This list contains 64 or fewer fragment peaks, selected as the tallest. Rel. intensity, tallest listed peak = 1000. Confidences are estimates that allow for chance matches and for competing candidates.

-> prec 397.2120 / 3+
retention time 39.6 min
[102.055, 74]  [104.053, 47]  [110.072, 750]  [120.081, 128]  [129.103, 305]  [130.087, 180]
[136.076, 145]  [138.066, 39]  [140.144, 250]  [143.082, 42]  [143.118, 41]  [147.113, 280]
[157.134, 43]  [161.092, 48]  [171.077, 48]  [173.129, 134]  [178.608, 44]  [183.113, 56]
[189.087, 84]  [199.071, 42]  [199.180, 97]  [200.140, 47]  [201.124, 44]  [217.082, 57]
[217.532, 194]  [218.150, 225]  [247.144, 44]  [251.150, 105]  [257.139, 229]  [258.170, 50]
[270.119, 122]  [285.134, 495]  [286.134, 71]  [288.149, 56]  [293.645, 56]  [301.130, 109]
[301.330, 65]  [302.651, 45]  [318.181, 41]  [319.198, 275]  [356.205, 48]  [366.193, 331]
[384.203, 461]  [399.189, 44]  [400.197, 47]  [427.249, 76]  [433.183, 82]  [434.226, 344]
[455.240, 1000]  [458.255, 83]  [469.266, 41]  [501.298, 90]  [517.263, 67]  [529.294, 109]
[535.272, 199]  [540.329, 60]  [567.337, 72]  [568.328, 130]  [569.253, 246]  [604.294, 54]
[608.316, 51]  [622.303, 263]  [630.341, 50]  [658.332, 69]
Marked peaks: 110.07: imm. H, 120.08: imm. F, 129.10: y1-H2O, 130.09: y1-NH3, 147.11: y1, 161.09: int(ST-CO), 171.08: int(ST-H2O), 189.09: int(ST), 199.07: int(TN(+0.98)-H2O), 200.14: y2-H2O, 201.12: y2-NH3, 217.08: int(TN(+0.98)), 218.15: y2, 247.14: int(FV), 257.14: a2, 285.13: b2, 302.65: y6-H2O++, 318.18: int(FVA), 319.20: y3, 356.21: a3, 366.19: b3-H2O, 384.20: b3, 434.23: y4, 455.24: b4, 517.26: y5-H2O, 535.27: y5, 540.33: a5, 568.33: b5, 604.29: y6-H2O, 622.30: y6
Assignment: HFVALSTN(+0.98)TAK - high, 99%
PTMs: deamidation on N8 | Elemental formula: C53H84N14O17 | Calculated monoisotopic mass: 1188.6139 Da | Precursor error: +0.2 ppm

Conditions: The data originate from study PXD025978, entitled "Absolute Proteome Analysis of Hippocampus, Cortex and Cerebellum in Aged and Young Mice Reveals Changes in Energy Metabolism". The sample is from Mus musculus. Recorded for this sample: strain: C57BL/10J; extract: SDS lysate, MED FASP LysC and trypsin digest. Proteins were cut into peptides with trypsin. Instrument: Q Exactive HF, HCD.